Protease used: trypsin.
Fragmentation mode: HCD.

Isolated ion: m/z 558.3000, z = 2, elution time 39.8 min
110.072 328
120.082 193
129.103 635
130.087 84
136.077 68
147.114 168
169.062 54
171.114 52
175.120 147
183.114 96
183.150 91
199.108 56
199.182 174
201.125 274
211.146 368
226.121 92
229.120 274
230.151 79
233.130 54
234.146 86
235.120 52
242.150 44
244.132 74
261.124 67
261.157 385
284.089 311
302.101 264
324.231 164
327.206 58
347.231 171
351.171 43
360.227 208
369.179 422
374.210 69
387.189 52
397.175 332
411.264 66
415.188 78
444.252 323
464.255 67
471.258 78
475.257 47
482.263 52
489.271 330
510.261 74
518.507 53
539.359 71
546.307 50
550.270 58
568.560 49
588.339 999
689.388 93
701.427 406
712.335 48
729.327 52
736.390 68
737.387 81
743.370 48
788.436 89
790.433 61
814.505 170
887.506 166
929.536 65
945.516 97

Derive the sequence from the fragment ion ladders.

For the precursor at m/z 558.3000 in charge state 2+, the neutral mass is 1114.585 Da.

y fragments, read from the C-terminus, starting with one water and one proton (19.018):
y1 147.114: +128.096 = K
y2 261.157: +114.043 = N
y3 360.227: +99.070 = V
y4 489.271: +129.044 = E
y5 588.339: +99.068 = V
y6 701.427: +113.088 = L/I
y7 814.505: +113.078 = L/I
y8 929.536: +115.031 = D
Beyond the last y ion, up to the whole peptide (MH+): 186.06 = a gap (could be A + D, or E + G, in either order)

b ladder as read from the N-terminus, with a proton (1.007) as the base:
b? 302.101: +301.094 = a gap (could be D + W, in either order)
b? 415.188: +113.087 = L/I

These singly charged ions give only part of the sequence: (186.06 Da)DLLVEVNK. I and L are not distinguished.

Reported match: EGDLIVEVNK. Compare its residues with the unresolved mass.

186.06 = EG (calculated 186.064)
Whole peptide: calculated 1114.587 Da, measured 1114.585.

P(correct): 0.90
Fragment ions: 129.103: y1-H2O | 130.087: y1-NH3 | 147.114: y1 | 169.062: b2-H2O | 201.125: int(DL-CO) | 229.120: int(DL) | 244.132: y2-NH3 | 261.157: y2 | 284.089: b3-H2O | 302.101: b3 | 360.227: y3 | 387.189: a4 | 397.175: b4-H2O | 415.188: b4 | 471.258: y4-H2O | 489.271: y4 | 510.261: b5-H2O | 588.339: y5 | 701.427: y6 | 814.505: y7 | 929.536: y8